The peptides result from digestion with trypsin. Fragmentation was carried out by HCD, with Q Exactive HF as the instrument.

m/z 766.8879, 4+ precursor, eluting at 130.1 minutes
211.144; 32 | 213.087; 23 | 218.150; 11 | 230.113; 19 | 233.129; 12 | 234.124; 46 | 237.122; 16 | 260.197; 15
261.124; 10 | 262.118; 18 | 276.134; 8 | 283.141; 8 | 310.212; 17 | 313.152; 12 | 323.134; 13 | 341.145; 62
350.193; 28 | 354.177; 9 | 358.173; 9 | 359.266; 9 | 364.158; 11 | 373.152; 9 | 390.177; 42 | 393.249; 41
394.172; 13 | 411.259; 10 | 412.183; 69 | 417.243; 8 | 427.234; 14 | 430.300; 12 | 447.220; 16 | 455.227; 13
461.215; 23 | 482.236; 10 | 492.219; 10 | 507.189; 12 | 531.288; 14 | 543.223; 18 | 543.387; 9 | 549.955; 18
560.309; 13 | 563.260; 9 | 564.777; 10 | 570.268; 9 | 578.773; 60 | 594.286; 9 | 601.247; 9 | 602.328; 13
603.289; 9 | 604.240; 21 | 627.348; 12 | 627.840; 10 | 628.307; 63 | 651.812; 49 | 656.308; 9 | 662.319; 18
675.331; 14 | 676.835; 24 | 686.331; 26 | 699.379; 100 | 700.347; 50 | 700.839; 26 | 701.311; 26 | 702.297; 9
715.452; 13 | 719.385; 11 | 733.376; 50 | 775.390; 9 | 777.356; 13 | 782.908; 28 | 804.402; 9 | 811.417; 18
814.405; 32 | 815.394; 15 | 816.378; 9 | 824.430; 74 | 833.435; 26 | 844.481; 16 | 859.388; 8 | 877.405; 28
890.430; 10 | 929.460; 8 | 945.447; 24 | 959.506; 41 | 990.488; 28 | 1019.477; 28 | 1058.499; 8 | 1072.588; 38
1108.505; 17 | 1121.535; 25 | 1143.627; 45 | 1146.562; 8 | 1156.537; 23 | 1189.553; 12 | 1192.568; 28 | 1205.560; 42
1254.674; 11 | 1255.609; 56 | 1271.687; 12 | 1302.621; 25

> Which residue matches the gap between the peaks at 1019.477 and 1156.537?
Gap 137.060: histidine (H), residue mass 137.059.

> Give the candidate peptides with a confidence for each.
1. PEHQAVDIEHVPIVTPPPYMDPANAQAK, high, 99%

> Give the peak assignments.
| m/z | ion |
|---|---|
| 211.144 | internal PI |
| 213.087 | internal DP |
| 218.150 | y2 |
| 233.129 | internal PY-CO |
| 261.124 | internal PY |
| 283.141 | internal PAN |
| 310.212 | internal VPI |
| 350.193 | y7++ |
| 354.177 | internal PANA |
| 364.158 | b3 |
| 411.259 | internal PIVT |
| 417.243 | y4 |
| 455.227 | internal PPPY |
| 482.236 | internal PANAQ |
| 492.219 | b4 |
| 507.189 | internal PYMD |
| 531.288 | y5 |
| 563.260 | b5 |
| 570.268 | b10-NH3++ |
| 578.773 | b10++ |
| 594.286 | y11-H2O++ |
| 602.328 | y6 |
| 603.289 | y11++ |
| 604.240 | internal PPYMD |
| 628.307 | b11++ |
| 651.812 | y12++ |
| 662.319 | b6 |
| 676.835 | b12++ |
| 699.379 | y7 |
| 700.347 | y13++ |
| 733.376 | b13++ |
| 777.356 | b7 |
| 782.908 | b14++ |
| 814.405 | y8 |
| 824.430 | b15-H2O++ |
| 833.435 | b15++ |
| 890.430 | b8 |
| 945.447 | y9 |
| 1019.477 | b9 |
| 1108.505 | y10 |
| 1156.537 | b10 |
| 1205.560 | y11 |
| 1255.609 | b11 |
| 1302.621 | y12 |
Looks chimeric with: NFQALDEGDIAVLK, 2+, precursor 766.90. Ions: y2 260.197, b2 262.118, y3 359.266, b3 390.177, y4 430.300, b4 461.215, y5 543.387, y8 844.481, y9 959.506, y10 1072.588, y11 1143.627, y12 1271.687